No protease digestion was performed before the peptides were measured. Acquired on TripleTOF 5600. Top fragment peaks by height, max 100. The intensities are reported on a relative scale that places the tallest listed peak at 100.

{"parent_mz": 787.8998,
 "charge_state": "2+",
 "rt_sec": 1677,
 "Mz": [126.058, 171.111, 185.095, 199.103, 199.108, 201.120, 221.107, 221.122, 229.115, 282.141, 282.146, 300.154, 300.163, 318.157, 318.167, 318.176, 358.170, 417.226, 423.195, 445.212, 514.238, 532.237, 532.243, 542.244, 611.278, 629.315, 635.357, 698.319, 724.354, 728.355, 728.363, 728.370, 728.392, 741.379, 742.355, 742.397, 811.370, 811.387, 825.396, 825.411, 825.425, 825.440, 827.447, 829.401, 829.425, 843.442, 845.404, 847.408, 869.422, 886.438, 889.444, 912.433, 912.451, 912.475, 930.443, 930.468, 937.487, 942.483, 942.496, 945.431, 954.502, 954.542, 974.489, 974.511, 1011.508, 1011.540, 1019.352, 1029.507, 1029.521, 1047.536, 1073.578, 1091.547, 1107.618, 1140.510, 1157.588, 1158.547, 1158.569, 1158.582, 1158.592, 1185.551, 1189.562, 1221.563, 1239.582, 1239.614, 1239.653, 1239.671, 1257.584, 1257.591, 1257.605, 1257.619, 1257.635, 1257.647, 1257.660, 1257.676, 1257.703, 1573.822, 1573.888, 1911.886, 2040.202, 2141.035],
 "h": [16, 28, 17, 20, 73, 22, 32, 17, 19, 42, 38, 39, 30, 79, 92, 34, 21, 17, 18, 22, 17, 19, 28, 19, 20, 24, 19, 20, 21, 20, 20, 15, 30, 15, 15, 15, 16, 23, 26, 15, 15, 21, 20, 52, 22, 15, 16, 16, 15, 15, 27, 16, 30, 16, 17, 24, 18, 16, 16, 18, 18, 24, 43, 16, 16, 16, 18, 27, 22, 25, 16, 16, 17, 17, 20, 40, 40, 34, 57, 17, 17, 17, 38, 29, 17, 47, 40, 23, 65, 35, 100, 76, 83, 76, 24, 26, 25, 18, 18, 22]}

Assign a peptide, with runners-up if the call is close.
SPPPYSSITVEVPTT, confident, 99%

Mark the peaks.
- b2+, 185.095
- b3+, 282.146
- y3-H2O+, 300.154
- y3+, 318.167
- int. PPYS, 445.212
- int. PPYSS, 532.243
- b6-H2O+, 611.278
- b7-H2O+, 698.319
- y7-H2O+, 728.392
- b8-H2O+, 811.387
- b8+, 829.401
- b9-H2O+, 912.451
- b9+, 930.468
- b10-H2O+, 1011.508
- b10+, 1029.521
- b11+, 1158.569
- b12-H2O+, 1239.614
- b12+, 1257.635

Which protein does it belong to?
NEDD4 family-interacting protein 2 (NDFIP2, Q9NV92), residues 147 to 161.